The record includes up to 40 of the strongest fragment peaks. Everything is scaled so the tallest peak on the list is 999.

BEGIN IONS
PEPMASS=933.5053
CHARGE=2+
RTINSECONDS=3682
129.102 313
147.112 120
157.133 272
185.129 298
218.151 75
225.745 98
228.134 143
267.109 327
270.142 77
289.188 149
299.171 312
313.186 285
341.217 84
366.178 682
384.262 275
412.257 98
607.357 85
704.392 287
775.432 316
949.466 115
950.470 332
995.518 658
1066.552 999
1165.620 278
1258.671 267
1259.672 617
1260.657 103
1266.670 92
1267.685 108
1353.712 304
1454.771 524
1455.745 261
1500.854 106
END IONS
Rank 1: AIAGVTSTVAGYAGGTTVAAK
P(correct): 0.99
Modified residues: none
Molecular formula: C81H136N22O28
Calculated monoisotopic mass: 1864.9894 Da
Cleavages seen: 13 of 20
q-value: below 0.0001
Measured neutral mass: 1864.996 Da
Fragment matches: 147.112: y1 | 218.151: y2 | 289.188: y3 | 704.392: y8 | 775.432: y9 | 995.518: y11 | 1066.552: y12 | 1165.620: y13 | 1266.670: y14 | 1353.712: y15 | 1454.771: y16 | 185.129: b2 | 313.186: b4 | 412.257: b5 | 129.102: y1-H2O | 157.133: a2 | 384.262: a5 | 228.134: int AGV | 341.217: int IAGV

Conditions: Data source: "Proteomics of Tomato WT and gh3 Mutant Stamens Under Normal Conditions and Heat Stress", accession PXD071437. Organism of origin: Solanum lycopersicum. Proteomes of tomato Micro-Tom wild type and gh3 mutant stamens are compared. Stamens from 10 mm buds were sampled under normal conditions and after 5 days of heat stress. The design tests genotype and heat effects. Recorded for this sample: strain: Micro-Tom; material: stamens from 10 mm floral buds. The proteins were cleaved with trypsin. Source instrument: Q Exactive.